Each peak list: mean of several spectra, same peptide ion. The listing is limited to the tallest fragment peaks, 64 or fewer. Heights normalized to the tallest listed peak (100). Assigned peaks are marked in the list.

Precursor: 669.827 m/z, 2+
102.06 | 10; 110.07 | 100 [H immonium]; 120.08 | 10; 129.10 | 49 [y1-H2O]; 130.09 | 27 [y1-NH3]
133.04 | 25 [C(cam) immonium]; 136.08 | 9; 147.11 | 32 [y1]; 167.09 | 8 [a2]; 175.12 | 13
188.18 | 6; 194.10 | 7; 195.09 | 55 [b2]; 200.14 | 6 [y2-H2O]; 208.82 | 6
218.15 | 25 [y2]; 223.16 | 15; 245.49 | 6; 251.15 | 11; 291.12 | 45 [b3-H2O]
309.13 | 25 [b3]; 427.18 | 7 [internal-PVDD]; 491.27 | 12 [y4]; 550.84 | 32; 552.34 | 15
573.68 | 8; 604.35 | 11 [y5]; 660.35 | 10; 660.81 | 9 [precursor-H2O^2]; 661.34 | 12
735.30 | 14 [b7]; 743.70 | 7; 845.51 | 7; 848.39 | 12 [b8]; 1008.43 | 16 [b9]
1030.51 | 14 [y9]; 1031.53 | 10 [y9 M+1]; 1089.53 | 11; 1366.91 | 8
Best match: HGNPVDDIC(cam)IAK
Estimated confidence: very high
Monoisotopic mass: 1337.6398 Da | Protein: Antithrombin-III (Serpinc1, P32261) | Protein positions: 33-44 | Taxon: Mus musculus | Order not shown by the fragments: H1-G2, P4-D7

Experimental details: This one is from Mus musculus. Fragmented using HCD.